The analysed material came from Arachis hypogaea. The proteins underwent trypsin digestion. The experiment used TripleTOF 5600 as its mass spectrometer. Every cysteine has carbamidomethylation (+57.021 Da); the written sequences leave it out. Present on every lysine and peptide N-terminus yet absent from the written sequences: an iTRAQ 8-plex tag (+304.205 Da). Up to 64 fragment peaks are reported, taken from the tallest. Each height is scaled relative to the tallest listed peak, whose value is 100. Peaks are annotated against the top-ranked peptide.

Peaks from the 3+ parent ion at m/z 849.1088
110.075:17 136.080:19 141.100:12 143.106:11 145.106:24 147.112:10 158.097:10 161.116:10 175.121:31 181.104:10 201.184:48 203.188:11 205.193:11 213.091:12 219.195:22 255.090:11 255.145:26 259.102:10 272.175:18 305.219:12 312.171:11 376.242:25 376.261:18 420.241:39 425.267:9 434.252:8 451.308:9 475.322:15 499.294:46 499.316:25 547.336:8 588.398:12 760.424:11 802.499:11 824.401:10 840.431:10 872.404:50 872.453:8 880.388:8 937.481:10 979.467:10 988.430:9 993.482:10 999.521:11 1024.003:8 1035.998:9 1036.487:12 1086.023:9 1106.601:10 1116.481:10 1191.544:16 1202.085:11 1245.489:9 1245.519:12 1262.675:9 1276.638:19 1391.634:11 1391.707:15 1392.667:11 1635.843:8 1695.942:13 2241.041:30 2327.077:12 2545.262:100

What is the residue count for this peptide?
The peptide is 20 residues long.

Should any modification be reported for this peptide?
No, there is none to report.

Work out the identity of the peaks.
y(1)+ (175.121), y(2)+ (272.175), y(4)+ (499.294), y(7)+ (872.404), y(9)+ (1116.481), y(10)+ (1245.519), y(17)++ (979.467), y(18)++ (1035.998), b(1)+ (376.242), b(2)+ (475.322), b(3)+ (588.398), b(5)+ (802.499), b(16)++ (1024.003), y(2)-NH3+ (255.145)

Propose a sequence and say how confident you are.
AVLVDGVSRVEEDEEDLNPR
Match confidence: near certain, 99%

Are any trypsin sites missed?
The chain stayed uncut after R9, which makes 1.

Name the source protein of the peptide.
CYTH domain-containing protein (Ahy_B01g055289, A0A445AVR9), residues 70 to 89; it is shared, with other genes numbering 1.